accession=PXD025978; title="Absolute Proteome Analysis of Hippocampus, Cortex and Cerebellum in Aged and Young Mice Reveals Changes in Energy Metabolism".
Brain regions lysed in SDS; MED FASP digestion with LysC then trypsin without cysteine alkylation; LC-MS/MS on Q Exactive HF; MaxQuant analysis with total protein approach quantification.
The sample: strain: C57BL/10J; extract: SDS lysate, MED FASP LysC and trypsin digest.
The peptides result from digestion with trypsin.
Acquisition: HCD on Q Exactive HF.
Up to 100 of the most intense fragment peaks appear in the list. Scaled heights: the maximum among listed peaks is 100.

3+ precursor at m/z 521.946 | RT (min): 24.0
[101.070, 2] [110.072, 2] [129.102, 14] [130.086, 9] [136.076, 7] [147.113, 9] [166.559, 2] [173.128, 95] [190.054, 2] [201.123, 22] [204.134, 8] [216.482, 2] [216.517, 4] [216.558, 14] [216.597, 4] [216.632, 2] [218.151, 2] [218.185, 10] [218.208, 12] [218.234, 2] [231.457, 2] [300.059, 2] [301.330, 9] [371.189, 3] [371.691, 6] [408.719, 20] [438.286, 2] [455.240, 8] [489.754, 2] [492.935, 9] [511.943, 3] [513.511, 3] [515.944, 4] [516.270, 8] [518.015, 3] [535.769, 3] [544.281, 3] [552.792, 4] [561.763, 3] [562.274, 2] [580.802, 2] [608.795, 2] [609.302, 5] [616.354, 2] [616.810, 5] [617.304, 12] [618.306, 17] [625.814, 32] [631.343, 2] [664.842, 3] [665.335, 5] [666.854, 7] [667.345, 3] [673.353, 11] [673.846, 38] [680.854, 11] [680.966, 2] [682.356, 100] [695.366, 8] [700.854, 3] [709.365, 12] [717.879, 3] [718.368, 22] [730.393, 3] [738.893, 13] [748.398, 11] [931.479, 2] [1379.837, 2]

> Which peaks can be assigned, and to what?
147.113	y1
204.134	y2
616.354	y5
408.719	y7^2
544.281	y9^2
625.814	y10^2
682.356	y11^2
455.240	y11^3
738.893	y12^2
492.935	y12^3
201.123	b2
748.398	b6
552.792	b9^2
680.854	b11^2
709.365	b12^2
129.102	y1-H2O
130.086	y1-NH3
535.769	y9-NH3^2
616.810	y10-H2O^2
617.304	y10-NH3^2
673.353	y11-H2O^2
673.846	y11-NH3^2
730.393	b6-H2O
700.854	b12-NH3^2
173.128	a2
515.944	p-H2O^3
516.270	p-NH3^3
101.070	Q immonium
136.076	Y immonium

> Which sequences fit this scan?
SLLYRDAERQQGK, probability 99%